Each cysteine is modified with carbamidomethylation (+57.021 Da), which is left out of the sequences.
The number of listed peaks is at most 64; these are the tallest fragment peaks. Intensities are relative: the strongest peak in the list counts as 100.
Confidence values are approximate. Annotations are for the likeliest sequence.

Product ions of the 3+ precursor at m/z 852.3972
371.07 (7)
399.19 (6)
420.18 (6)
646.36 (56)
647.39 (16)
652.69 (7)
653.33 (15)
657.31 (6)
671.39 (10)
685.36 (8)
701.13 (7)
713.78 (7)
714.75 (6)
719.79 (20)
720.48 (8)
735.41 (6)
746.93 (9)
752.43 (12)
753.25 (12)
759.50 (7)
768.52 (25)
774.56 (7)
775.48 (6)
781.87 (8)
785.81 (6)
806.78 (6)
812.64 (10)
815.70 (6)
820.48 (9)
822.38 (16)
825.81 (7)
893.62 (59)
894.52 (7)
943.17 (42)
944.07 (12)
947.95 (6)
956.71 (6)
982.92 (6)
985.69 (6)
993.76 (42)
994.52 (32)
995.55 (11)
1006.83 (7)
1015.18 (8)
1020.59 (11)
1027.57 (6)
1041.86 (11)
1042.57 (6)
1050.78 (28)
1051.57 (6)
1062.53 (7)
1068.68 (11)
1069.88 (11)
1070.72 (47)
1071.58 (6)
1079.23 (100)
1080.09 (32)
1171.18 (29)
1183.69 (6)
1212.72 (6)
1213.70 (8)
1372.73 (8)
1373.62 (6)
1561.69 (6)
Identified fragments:
420.18	y3 +CLK
646.36	y5 +PE
774.56	y6 +K
1212.72	y10
1372.73	y11 +C
768.52	y12²⁺ +Y
893.62	y14²⁺ +LH
943.17	y15²⁺ +V
993.76	y16²⁺ +T
1050.78	y17²⁺ +N
1079.23	y18²⁺ +G
719.79	y18³⁺
399.19	b4
671.39	b7 +GNT
1020.59	b10 +VLH
1183.69	b11 +Y
1561.69	b14 +CSM
1068.68	b19²⁺
759.50	y12-H2O²⁺
746.93	y19-H2O³⁺
1213.70	y21-H2O²⁺
653.33	b7-H2O
752.43	b8-H2O
1041.86	y17-H2O²⁺ or y17-NH3²⁺
647.39	y5 iso1
1373.62	y11 iso1
Interpretation: [Gln->pyro-Glu]-QTSVGNTVLHYCSMYGKPECLK, high
Modified residues: cyclisation to pyroglutamate on the N-terminus
Chemical formula: C110H171N29O35S3
Precursor mass error: +1.7 ppm
Bonds covered: 12 of 21
Observed mass: 2554.170 Da

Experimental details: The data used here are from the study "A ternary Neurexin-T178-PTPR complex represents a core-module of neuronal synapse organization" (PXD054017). Species in the dataset: Mus musculus and Rattus norvegicus. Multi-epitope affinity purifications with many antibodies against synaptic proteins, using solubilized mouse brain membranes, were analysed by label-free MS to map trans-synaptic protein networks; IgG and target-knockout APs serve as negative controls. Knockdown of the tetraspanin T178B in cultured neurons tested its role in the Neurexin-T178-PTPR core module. Conditions of this sample: material: brain membrane fraction; treatment: affinity purification with anti-NRX3; method: Orbitrap Elite, CID top10. The peptides result from digestion with trypsin. Fragments were measured at unit resolution, so match them within 0.5 m/z.